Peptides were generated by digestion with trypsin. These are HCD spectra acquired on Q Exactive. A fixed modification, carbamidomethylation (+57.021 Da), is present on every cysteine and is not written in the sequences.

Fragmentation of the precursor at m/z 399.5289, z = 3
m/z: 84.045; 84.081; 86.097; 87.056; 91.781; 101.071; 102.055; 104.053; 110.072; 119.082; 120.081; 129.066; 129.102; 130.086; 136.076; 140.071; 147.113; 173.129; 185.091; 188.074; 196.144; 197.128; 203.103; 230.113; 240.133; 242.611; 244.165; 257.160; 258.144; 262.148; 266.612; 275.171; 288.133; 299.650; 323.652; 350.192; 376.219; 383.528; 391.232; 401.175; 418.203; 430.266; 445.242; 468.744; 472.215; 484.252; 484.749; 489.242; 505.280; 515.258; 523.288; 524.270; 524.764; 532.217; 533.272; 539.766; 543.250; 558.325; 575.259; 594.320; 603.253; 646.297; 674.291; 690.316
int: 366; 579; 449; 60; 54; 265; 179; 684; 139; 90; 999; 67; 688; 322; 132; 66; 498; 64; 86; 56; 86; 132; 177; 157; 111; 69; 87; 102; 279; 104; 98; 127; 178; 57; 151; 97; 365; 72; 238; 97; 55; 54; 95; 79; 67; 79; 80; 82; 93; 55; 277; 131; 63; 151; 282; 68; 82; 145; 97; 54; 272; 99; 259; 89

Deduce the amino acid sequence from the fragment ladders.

Precursor m/z = 399.5289, charge = 3+, neutral mass = 1195.565 Da.

y ladder from the C-terminus, baseline water + proton = 19.018:
y1 147.113: +128.095 = K
y2 275.171: +128.058 = Q
y3 376.219: +101.048 = T
y4 523.288: +147.069 = F
y5 594.320: +71.032 = A
From the last y ion to the whole peptide (MH+): 602.25 = a gap, not read here

b-ion series, N-terminus onward, starting at 1.007 (a proton):
b? 532.217: +531.210 = a gap, not read here
b? 603.253: +71.036 = A
b? 674.291: +71.038 = A

That gives <531.210>AAFTQK; these steps do not settle the rest.

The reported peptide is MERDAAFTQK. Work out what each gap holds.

531.210: MERD, 531.211 by calculation
Total: 1195.566 Da calculated, 1195.565 Da from the precursor.

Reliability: 99%
Matched peaks:
| m/z | ion |
|---|---|
| 84.045 | imm. E-H2O |
| 84.081 | imm. K-NH3 |
| 101.071 | imm. Q |
| 102.055 | imm. E |
| 104.053 | imm. M |
| 120.081 | imm. F |
| 129.102 | y1-H2O |
| 130.086 | y1-NH3 |
| 147.113 | y1 |
| 230.113 | TQ internal |
| 257.160 | y2-H2O |
| 258.144 | y2-NH3 |
| 262.148 | y4²⁺ |
| 266.612 | b4²⁺ |
| 275.171 | y2 |
| 376.219 | y3 |
| 401.175 | ERD internal |
| 468.744 | y8²⁺ |
| 472.215 | ERDA internal |
| 505.280 | y4-H2O |
| 523.288 | y4 |
| 524.270 | y9-H2O²⁺ |
| 532.217 | b4 |
| 533.272 | y9²⁺ |
| 575.259 | a5 |
| 594.320 | y5 |
| 603.253 | b5 |
| 646.297 | a6 |
| 674.291 | b6 |